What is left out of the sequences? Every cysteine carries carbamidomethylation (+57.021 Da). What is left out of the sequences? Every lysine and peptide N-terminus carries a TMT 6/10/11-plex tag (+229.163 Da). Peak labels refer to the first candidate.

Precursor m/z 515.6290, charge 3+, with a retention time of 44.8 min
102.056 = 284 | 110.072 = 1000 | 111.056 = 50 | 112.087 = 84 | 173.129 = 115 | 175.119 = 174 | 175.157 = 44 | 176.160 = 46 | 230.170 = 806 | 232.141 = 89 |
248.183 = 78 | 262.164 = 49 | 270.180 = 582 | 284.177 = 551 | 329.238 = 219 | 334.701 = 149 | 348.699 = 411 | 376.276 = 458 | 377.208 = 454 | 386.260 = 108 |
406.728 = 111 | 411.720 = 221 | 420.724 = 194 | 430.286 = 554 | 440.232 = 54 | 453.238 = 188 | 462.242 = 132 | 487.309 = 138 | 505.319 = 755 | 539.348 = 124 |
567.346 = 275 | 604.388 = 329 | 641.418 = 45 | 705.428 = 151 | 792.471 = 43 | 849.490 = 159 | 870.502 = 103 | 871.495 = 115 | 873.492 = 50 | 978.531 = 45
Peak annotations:
- y1 +K, 376.276
- y2 +E, 505.319
- y3 +V, 604.388
- y4 +T, 705.428
- y5 +S, 792.471
- y6 +G, 849.490
- y7 +E, 978.531
- b1 +V, 329.238
- b2 +T, 430.286
- b3 +H, 567.346
- b3^2, 284.177
- b4^2 +E, 348.699
- b5^2 +G, 377.208
- b6^2 +S, 420.724
- y2-18, 487.309
- b6-18^2, 411.720
- b7-18^2, 462.242
- a3, 539.348
- imm. E, 102.056
- imm. H, 110.072
- whole tag, 230.170
Interpretation: VTHEGSTVEK 0.99
Modifications: only the fixed ones
Chemical formula: C61[13C]8H115N15[15N]2O22
Calculated monoisotopic mass: 1543.8612 Da
Error: +2.6 ppm
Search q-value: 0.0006
Neutral mass: 1543.865 Da
Cleavage: one end was not made by the enzyme
Order not fixed by the main ion series: none

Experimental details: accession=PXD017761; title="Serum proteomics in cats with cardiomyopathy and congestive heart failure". The material is from Felis catus. Experimental condition: material: serum. Proteins were cut into peptides with trypsin. Spectra from Q Exactive.